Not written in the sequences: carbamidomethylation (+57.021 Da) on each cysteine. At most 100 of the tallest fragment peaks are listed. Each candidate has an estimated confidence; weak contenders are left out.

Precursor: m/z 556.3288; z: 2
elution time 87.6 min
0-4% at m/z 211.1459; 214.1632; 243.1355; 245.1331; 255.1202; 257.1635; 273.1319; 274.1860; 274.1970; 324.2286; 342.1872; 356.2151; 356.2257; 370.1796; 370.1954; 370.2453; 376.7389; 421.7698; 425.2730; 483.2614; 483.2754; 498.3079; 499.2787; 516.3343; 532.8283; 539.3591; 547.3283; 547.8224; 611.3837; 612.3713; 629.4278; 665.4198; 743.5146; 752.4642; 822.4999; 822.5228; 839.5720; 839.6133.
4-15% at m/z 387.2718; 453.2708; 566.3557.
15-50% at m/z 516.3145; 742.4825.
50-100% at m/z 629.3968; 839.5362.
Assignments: internal-PL = 211.1459; internal-IE = 243.1355; a2 = 245.1331; b2-H2O = 255.1202; y2-NH3 = 257.1635; y2 = 274.1860; internal-PLI = 324.2286; a3 = 342.1872; internal-IIE = 356.2151; b3 = 370.1796; b4 = 483.2614; y4-H2O = 498.3079; y4 = 516.3145; prec-H2O²⁺ = 547.3283; prec-NH3²⁺ = 547.8224; internal-PLIIE = 566.3557; y5-H2O = 611.3837; y5-NH3 = 612.3713; y5 = 629.3968; internal-PLIIEV = 665.4198; y6 = 742.4825; y7-NH3 = 822.4999; y7 = 839.5362
Ranking: {"(fo)-IMPLIIEVR": "60%", "(fo)-IMPLIEIVR": "30%"}

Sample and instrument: The study characterises the host–parasite interface between Ligula intestinalis plerocercoids and their fish host, the common bream. Proteomes of tegumental washes from the parasite surface and of body cavity washes from infected and uninfected bream were compared, with each sample run in duplicate. The sample: extract: PBS wash with protease inhibitors. Protease used: trypsin. The mass spectrometer used for acquisition was timsTOF Pro.